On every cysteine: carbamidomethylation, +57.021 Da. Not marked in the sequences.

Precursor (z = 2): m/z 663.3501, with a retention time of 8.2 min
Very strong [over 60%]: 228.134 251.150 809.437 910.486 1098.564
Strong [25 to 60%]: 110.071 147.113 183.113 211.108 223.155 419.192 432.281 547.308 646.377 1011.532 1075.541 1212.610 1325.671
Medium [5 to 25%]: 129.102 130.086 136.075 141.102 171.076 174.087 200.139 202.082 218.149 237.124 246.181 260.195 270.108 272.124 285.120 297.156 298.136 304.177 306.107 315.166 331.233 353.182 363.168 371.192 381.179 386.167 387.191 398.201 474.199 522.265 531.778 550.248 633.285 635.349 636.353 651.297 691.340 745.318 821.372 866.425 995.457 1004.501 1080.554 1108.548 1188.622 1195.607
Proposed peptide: HLAAEICAEIAK (confidence 0.99)
Modified residues: only the fixed ones
Molecular formula: C57H96N16O18S
Theoretical neutral mass: 1324.6809 Da
Precursor neutral mass: 1324.686 Da
Residues whose order the peaks leave open: A4-E5, C7-A8
Ions assigned: 251.150 = b2; 223.155 = a2; 1075.541 = y10; 110.071 = imm H; 147.113 = y1; 995.457 = b9; 331.233 = y3; 129.102 = y1-H2O; 200.139 = y2-H2O; 130.086 = y1-NH3; 304.177 = b3-H2O; 218.149 = y2; 1188.622 = y11; 522.265 = b5; 1004.501 = y9; 272.124 = int(AAE); 474.199 = int(AEIC); 691.340 = y6; 866.425 = b8; 635.349 = b6; 1108.548 = b10; 1080.554 = a10

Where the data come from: Cleaved with trypsin. The instrument used was Orbitrap Fusion Lumos.